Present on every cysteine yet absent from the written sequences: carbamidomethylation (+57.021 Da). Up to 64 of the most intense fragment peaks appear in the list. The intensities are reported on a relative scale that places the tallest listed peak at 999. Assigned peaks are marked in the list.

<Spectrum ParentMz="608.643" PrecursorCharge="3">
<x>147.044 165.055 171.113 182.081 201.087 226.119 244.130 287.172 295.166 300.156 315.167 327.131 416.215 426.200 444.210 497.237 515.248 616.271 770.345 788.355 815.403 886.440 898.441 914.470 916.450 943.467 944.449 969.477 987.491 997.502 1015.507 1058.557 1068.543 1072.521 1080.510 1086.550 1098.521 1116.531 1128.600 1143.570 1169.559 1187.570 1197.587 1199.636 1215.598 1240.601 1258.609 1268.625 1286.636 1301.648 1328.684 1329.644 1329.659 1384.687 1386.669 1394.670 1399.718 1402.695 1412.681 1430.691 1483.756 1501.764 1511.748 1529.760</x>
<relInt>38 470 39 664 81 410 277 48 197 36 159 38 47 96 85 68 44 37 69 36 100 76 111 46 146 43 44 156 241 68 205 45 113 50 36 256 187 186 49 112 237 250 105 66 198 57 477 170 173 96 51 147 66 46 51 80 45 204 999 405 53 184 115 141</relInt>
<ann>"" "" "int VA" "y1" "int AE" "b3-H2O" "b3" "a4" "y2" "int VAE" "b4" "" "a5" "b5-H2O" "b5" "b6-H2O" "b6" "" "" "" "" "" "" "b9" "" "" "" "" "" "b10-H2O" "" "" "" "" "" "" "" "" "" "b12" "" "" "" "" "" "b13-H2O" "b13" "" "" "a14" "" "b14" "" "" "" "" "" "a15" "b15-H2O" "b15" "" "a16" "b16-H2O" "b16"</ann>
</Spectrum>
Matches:
1) GSVAEAKDRTGADATVIY | 99%
Modifications: none
Elemental formula: C77H126N22O29
Calculated mass: 1822.9061 Da
Share of listed intensity explained: 55%
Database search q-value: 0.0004
Protein: Succinate--CoA ligase [ADP/GDP-forming] subunit alpha, mitochondrial (sucl-2, O02642)
Location: 81-98
Taxon: Caenorhabditis elegans
Observed mass: 1822.907 Da
Residues the ladder does not order: G1-V3, K7-R9, T10-A12

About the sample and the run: The sample was obtained from Caenorhabditis elegans. Sample conditions: strain: syp-4::ha(ie29); gfp::cosa-1(meIs8); genotype: HA-tagged SYP-4, GFP-tagged COSA-1; material: meiotic nuclei from germline; time: young adult (48 hours after L1); medium: peptone-enriched nematode growth medium with E. coli OP50; treatment: bait: anti-HA antibody (SYP-4::HA); extract: anti-HA immunoprecipitation, in-gel digestion. Digestion was done with chymotrypsin.